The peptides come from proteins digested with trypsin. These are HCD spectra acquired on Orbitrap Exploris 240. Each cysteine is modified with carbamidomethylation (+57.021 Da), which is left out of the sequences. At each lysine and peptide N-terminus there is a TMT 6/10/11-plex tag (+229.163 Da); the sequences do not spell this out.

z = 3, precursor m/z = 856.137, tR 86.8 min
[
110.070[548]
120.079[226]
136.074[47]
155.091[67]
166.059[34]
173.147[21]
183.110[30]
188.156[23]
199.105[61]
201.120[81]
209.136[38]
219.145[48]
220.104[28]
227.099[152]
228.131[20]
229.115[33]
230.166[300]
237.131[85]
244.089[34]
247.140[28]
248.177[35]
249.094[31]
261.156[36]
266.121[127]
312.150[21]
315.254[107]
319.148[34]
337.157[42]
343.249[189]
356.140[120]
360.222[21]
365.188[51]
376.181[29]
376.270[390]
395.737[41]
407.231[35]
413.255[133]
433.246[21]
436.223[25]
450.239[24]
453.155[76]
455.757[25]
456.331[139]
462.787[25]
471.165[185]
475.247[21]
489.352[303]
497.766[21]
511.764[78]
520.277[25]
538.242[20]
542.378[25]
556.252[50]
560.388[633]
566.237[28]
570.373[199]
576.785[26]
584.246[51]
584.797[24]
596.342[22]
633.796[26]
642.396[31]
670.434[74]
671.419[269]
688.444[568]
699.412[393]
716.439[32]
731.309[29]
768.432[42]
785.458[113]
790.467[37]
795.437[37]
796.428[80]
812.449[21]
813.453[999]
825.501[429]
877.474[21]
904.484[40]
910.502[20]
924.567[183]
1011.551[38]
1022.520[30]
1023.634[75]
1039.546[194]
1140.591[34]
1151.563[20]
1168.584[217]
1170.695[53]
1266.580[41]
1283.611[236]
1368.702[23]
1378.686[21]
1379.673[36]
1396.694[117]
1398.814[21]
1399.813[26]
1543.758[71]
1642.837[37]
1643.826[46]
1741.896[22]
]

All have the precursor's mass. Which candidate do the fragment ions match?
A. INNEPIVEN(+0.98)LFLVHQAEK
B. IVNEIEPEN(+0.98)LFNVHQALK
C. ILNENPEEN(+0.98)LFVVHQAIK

It's C: ILNENPEEN(+0.98)LFVVHQAIK.

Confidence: very strong
Fragment annotation: 110.070 is imm. H; 120.079 is imm. F; 199.105 is int. PE-CO; 201.120 is int. N(+0.98)L-CO; 209.136 is int. VH-CO; 219.145 is int. FV-CO; 227.099 is int. PE; 228.131 is int. LN; 229.115 is int. N(+0.98)L; 230.166 is tag ion; 237.131 is int. VH; 244.089 is int. NE; 247.140 is int. FV; 261.156 is int. LF; 266.121 is int. HQ; 315.254 is a(1); 337.157 is int. HQA; 343.249 is b(1); 356.140 is int. PEE; 360.222 is int. LFV; 365.188 is int. VHQ; 376.181 is int. N(+0.98)LF; 376.270 is y(1); 413.255 is y(5)++; 436.223 is int. VHQA; 450.239 is int. HQAI; 456.331 is b(2); 462.787 is y(6)++; 471.165 is int. PEEN(+0.98); 475.247 is int. N(+0.98)LFV; 489.352 is y(2); 542.378 is a(3); 560.388 is y(3); 570.373 is b(3); 584.246 is int. PEEN(+0.98)L; 642.396 is y(9)++; 670.434 is y(4)-H2O; 671.419 is y(4)-NH3; 688.444 is y(4); 699.412 is b(4); 731.309 is int. PEEN(+0.98)LF; 785.458 is a(5); 795.437 is b(5)-H2O; 796.428 is b(5)-NH3; 813.453 is b(5); 825.501 is y(5); 877.474 is y(13)++; 910.502 is b(6); 924.567 is y(6); 1011.551 is a(7); 1022.520 is b(7)-NH3; 1023.634 is y(7); 1039.546 is b(7); 1140.591 is a(8); 1151.563 is b(8)-NH3; 1168.584 is b(8); 1170.695 is y(8); 1266.580 is b(9)-NH3; 1283.611 is b(9); 1368.702 is a(10); 1378.686 is b(10)-H2O; 1379.673 is b(10)-NH3; 1396.694 is b(10); 1398.814 is y(10); 1399.813 is y(10) iso1; 1543.758 is b(11); 1642.837 is b(12); 1643.826 is b(12) iso1; 1741.896 is b(13)